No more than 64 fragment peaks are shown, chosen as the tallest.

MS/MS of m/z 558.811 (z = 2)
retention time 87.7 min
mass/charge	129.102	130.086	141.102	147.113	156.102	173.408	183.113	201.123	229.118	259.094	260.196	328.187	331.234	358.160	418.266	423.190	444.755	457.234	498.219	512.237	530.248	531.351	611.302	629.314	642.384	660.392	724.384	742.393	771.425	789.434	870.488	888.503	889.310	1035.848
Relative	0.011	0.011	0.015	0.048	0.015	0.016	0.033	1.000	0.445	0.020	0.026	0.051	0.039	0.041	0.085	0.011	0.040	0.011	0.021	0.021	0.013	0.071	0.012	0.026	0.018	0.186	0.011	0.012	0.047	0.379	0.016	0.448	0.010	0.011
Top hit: DIVEELSALK (confidence 0.99)
Modified residues: none
Theoretical neutral mass: 1115.6074 Da
Share of listed intensity explained: 93%
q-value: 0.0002
Protein match: Proliferation marker protein Ki-67 (MKI67, P46013)
Residues: 2129-2138
Labelled peaks: y(1)-H2O (129.10), y(1)-NH3 (130.09), y(1) (147.11), a(2) (201.12), b(2) (229.12), EE internal (259.09), y(2) (260.20), b(3) (328.19), y(3) (331.23), VEE internal (358.16), y(4) (418.27), y(8)^2 (444.76), y(5) (531.35), y(6)-H2O (642.38), y(6) (660.39), y(7)-H2O (771.43), y(7) (789.43), y(8)-H2O (870.49), y(8) (888.50)

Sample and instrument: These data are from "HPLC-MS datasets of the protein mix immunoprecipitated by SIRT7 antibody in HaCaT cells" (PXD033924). The sample analysed here came from Homo sapiens. Sample conditions: strain: HaCaT; material: keratinocyte cell lysate; medium: DMEM with 10% fetal bovine serum. Digestion protease: trypsin. MS2 spectra: HCD, acquired on Orbitrap Fusion.